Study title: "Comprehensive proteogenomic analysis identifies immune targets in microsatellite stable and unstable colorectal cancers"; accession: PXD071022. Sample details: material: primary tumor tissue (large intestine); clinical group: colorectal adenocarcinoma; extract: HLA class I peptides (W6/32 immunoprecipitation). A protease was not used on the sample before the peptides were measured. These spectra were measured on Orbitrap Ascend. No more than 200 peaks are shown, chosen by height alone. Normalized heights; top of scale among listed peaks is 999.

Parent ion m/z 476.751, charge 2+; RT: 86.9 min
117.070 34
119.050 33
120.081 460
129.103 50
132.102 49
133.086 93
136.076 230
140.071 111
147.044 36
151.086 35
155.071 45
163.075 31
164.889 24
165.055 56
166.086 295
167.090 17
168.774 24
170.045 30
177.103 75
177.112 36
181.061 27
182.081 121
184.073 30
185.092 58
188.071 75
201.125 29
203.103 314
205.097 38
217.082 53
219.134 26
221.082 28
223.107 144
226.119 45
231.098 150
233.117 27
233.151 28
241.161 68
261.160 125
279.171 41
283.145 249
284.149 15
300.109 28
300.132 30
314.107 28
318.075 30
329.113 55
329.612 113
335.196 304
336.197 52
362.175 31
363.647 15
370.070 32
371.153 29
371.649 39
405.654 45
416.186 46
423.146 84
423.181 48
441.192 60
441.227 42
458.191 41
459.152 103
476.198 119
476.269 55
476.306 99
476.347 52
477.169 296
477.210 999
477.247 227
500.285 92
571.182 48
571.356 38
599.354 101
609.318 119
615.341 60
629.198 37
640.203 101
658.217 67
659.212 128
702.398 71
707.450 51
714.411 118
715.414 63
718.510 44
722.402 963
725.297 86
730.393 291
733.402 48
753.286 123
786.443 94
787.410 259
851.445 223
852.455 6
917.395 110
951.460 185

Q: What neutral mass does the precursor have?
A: 951.487 Da, which is the difference m/z − 1.00728 multiplied by 2.

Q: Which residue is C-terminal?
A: F, that is, phenylalanine.

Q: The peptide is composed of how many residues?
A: It contains 8 residues.

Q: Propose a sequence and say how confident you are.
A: TELRVMGF
Chance of being right: 0.99

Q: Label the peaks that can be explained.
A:
* 120.081 = imm(F)
* 166.086 = y1
* 167.090 = y1+i
* 203.103 = a2
* 205.097 = y2-18
* 223.107 = y2
* 231.098 = b2
* 500.285 = b4
* 571.356 = a5
* 599.354 = b5
* 609.318 = y5
* 702.398 = a6
* 722.402 = y6
* 730.393 = b6
* 787.410 = b7
* 851.445 = y7
* 852.455 = y7+i

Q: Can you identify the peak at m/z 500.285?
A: The ion b4 accounts for m/z 500.285: the first 4 residues (TELR), charge 1+.